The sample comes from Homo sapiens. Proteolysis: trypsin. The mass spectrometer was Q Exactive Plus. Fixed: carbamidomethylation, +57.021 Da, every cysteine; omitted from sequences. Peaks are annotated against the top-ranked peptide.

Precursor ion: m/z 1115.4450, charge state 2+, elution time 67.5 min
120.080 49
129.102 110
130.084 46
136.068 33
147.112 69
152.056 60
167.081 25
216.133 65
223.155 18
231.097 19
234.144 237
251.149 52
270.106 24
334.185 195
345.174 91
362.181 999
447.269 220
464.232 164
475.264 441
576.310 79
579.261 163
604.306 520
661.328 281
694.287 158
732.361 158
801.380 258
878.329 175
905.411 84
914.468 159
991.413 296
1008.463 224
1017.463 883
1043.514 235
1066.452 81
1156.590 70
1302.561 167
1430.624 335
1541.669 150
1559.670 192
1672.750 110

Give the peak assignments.
y1-H2O+: 129.10
y1-NH3+: 130.08
y1+: 147.11
y2-H2O+: 216.13
int. LH-CO: 223.16
int. TE: 231.10
y2+: 234.14
int. LH: 251.15
a3+: 334.19
y3-H2O+: 345.17
b3+: 362.18
a4+: 447.27
y4+: 464.23
b4+: 475.26
a5+: 576.31
y5+: 579.26
b5+: 604.31
b6+: 661.33
y6+: 694.29
b7+: 732.36
b8-H3PO4+: 801.38
b9-H3PO4+: 914.47
y9-H3PO4+: 991.41
b10-H3PO4+: 1043.51
p-H3PO4++: 1066.45
b11-H3PO4+: 1156.59

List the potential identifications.
[Gln->pyro-Glu]-QLHLEGAS[Phospho]LELS[Phospho]DDDTESK
Match probability: 0.99

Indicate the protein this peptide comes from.
Myosin-10 (MYH10, P35580), residues 1945 to 1963.